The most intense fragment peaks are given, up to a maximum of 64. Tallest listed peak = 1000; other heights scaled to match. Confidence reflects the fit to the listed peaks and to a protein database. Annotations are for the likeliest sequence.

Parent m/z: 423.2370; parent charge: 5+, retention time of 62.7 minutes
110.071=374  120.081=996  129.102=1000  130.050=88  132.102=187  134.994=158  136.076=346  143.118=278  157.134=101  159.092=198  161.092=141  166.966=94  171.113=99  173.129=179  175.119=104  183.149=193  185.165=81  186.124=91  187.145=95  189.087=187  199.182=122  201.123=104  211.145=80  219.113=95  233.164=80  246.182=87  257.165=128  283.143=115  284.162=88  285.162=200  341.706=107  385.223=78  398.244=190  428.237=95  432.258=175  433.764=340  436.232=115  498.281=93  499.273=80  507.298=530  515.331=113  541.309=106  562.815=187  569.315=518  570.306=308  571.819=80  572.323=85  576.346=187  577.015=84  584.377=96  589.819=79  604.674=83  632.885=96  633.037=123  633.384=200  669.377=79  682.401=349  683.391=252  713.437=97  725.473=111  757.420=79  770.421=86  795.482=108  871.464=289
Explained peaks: y1 (175.119), y3 (432.258), y4 (569.315), y4++ (285.162), y5 (682.401), y5++ (341.706), y6 (795.482), y6++ (398.244), y7++ (433.764), y8++ (507.298), y9++ (571.819), b2 (189.087), b7 (757.420), b8 (871.464), b8++ (436.232), y9-H2O++ (562.815), y11-H2O++ (669.377), b3-H2O (284.162), a2 (161.092), SI-CO internal (173.129), SI internal (201.123), FA internal (219.113), immonium H (110.071), immonium F (120.081), y9++ 13C (572.323)
Call: TSIADRLNVEFALIHKER
P(correct): 0.99
Competing matches: nothing close
Modified residues: none
Molecular formula: C93H154N28O28
Theoretical neutral mass: 2111.1487 Da
Precursor mass error: -0.1 ppm
Matched intensity: 49%
Measured neutral mass: 2111.149 Da
Residues the ladder does not order: T1-S2, I3-L7, K16-E17

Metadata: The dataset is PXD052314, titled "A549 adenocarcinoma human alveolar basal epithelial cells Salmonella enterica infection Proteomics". The study covers Escherichia coli and Homo sapiens. Sample conditions: strain: A549; material: cells. No protease was added before measurement. The measurements used Orbitrap Exploris 480 as the mass spectrometer and HCD for fragmentation.